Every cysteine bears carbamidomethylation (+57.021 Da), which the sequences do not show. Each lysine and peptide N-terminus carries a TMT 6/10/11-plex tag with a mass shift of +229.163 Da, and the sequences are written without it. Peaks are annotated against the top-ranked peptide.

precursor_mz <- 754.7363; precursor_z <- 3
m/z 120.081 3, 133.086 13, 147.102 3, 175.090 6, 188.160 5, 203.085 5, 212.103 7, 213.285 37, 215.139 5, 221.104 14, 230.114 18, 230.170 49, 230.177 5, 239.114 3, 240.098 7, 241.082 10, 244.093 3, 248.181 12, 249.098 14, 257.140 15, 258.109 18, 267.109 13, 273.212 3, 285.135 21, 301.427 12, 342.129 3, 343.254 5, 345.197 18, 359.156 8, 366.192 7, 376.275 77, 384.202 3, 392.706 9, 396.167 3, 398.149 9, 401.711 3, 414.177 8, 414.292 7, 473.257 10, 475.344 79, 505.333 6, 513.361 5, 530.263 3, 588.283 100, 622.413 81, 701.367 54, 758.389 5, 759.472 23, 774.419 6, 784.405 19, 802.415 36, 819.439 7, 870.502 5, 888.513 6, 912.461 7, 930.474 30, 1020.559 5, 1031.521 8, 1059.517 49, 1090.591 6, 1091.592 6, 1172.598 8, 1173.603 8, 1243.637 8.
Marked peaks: y1 at 376.275, y2 at 475.344, y3 at 622.413, y4 at 759.472, y5 at 888.513, y7 at 1090.591, b1 at 345.197, b2 at 473.257, b3 at 588.283, b4 at 701.367, b5 at 802.415, b6 at 930.474, b7 at 1059.517, b8 at 1172.598, b9 at 1243.637, y5-H2O at 870.502, b5-H2O at 784.405, b6-H2O at 912.461, a5 at 774.419, a7 at 1031.521, int. AM-CO at 175.090, int. AM at 203.085, int. TQ-H2O at 212.103, int. LT at 215.139, int. TQ at 230.114, int. EH-CO at 239.114, int. QE-H2O at 240.098, int. QD at 244.093, int. EH-H2O at 249.098, int. HF-CO at 257.140, int. QE at 258.109, int. EH at 267.109, int. HF at 285.135, int. TQE at 359.156, int. HFV at 384.202, int. EHF-H2O at 396.167, int. MEH at 398.149, int. EHF at 414.177, immonium F at 120.081, whole tag at 230.170, y7 M+1 at 1091.592, b8 M+1 at 1173.603
Proposed peptides:
- DQDLTQEIAMEHFVK (very high, 99%)
Theoretical neutral mass: 2261.1768 Da | Precursor mass error: +4.6 ppm | Bonds covered: 14 of 14 | Protein: A-kinase anchor protein 8-like (Akap8l, Q9R0L7) | Protein positions: 464-478 | Neutral mass: 2261.187 Da

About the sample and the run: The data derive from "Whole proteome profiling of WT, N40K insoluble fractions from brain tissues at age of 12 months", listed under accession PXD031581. Species of origin: Mus musculus. Sample conditions: run type: fraction series; material: hippocampus; time: 12 months of age; extract: RIPA-insoluble fraction (8 M urea, 2% SDS); tmt mix: wild type and N40K transgenic; fraction: 35. The digest was prepared with trypsin. The measurements used Q Exactive HF as the mass spectrometer and HCD for fragmentation.